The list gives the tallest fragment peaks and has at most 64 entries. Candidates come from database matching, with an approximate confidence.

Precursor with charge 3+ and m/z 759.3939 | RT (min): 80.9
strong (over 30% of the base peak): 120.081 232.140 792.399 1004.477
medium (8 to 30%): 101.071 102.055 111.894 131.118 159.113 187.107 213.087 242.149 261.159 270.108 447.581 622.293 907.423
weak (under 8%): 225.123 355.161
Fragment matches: 232.14 [y2], 622.29 [y5], 792.40 [y7], 907.42 [y8], 1004.48 [y9], 242.15 [b2], 225.12 [b2-17], 159.11 [int. VS-28], 187.11 [int. VS], 213.09 [int. PD], 261.16 [int. LF], 270.11 [int. PDG], 101.07 [immonium Q], 102.06 [immonium E], 120.08 [immonium F]
Match: LQLQDFVSVELPDGLFQDGR
P(correct): 0.90
Runners-up: -
Calculated monoisotopic mass: 2275.1485 Da | Cleavages seen: 6 of 19 | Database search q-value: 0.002 | Source protein: Type IV pilus assembly protein PilM (Synpcc7942_2453, Q31KD6) | Position in protein: 37-56 | Organism: Synechococcus elongatus | Measured neutral mass: 2275.160 Da

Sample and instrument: Source organism: Synechococcus elongatus PCC 7942 = FACHB-805. The protease used was trypsin. Data acquired on Q Exactive.